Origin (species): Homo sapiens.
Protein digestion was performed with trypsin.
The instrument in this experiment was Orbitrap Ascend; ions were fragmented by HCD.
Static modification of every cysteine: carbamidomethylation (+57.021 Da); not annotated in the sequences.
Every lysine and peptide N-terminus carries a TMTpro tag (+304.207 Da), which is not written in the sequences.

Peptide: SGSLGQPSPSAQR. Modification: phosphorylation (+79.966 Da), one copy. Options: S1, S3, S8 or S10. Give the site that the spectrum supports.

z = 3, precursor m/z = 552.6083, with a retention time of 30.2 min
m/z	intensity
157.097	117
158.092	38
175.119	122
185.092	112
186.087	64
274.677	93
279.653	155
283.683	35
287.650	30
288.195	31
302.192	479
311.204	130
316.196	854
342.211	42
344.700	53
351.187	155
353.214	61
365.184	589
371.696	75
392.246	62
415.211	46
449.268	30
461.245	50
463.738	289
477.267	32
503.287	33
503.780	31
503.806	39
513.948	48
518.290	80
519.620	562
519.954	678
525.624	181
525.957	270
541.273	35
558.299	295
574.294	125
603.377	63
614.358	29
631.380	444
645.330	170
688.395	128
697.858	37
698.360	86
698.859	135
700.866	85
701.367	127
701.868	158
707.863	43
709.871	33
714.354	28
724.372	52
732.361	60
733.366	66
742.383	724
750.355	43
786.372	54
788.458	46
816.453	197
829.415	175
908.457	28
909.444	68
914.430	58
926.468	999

Site: S3. Peptide: SGS(ph)LGQPSPSAQR. For b1+ at 392.246 and b2+ at 449.268, S3 gives a match and placement on S1 gives none. Ion evidence (y7++ at 371.696, y6+ at 645.330 and y7+ at 742.383) fits S3, not S8. For y5+ at 558.299, y6+ at 645.330 and y7+ at 742.383, S3 gives a match and placement on S10 gives none.

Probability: 0.99
Assigned peaks: 158.09 y1-NH3+, 175.12 y1+, 279.65 y5++, 371.70 y7++, 392.25 b1+, 449.27 b2+, 461.25 y4+, 518.29 b3-H3PO4+, 541.27 y5-NH3+, 558.30 y5+, 645.33 y6+, 688.40 b5-H3PO4+, 724.37 y7-H2O+, 742.38 y7+, 786.37 b5+, 816.45 b6-H3PO4+, 914.43 b6+